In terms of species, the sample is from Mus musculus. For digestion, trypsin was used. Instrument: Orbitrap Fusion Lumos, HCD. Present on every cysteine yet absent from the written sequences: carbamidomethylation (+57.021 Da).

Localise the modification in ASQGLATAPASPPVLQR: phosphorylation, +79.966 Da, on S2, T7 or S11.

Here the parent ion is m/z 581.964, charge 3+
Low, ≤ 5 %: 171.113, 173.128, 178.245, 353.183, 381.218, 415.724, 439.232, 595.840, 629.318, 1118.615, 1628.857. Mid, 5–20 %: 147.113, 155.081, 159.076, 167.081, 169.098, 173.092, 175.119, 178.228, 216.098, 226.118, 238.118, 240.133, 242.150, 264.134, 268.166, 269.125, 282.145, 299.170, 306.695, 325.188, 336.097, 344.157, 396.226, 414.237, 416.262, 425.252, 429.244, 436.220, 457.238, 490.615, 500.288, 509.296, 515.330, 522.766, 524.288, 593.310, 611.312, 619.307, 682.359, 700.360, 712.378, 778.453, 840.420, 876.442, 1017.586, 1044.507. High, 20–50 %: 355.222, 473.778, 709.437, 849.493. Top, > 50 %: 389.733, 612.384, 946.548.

Modification at S11 explains y9²⁺ at 522.766, b8 at 700.360 and y7 at 876.442; modification at T7 does not. S11, not S2, is consistent with b4 at 344.157, b5 at 457.238 and y9²⁺ at 522.766. The modification resides on S11; written in full, ASQGLATAPAS[+79.9663]PPVLQR.

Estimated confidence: 0.99
Peak labels: {"y1 +R": 175.119, "y3 +LQ": 416.262, "y4 +V": 515.330, "y5 +P": 612.384, "y5²⁺": 306.695, "y6 +P": 709.437, "y6²⁺": 355.222, "y7 +S[+79.9663]": 876.442, "y9²⁺ +PA": 522.766, "b2 +AS": 159.076, "b4 +QG": 344.157, "b5 +L": 457.238, "b8 +ATA": 700.360, "y7-H3PO4": 778.453, "y7-H3PO4²⁺": 389.733, "y8-H3PO4": 849.493, "y8-H3PO4²⁺": 425.252, "y9-H3PO4": 946.548, "y9-H3PO4²⁺": 473.778, "y10-H3PO4": 1017.586, "y10-H3PO4²⁺": 509.296, "b3-H2O": 269.125, "b5-H2O": 439.232, "b7-H2O": 611.312, "b8-H2O": 682.359, "a5": 429.244, "internal AT-H2O": 155.081, "internal AP": 169.098, "internal GL": 171.113, "internal AT": 173.092, "internal SQ": 216.098, "internal APA": 240.133, "internal LQ": 242.150, "internal QGL": 299.170, "internal PAS[+79.9663]": 336.097}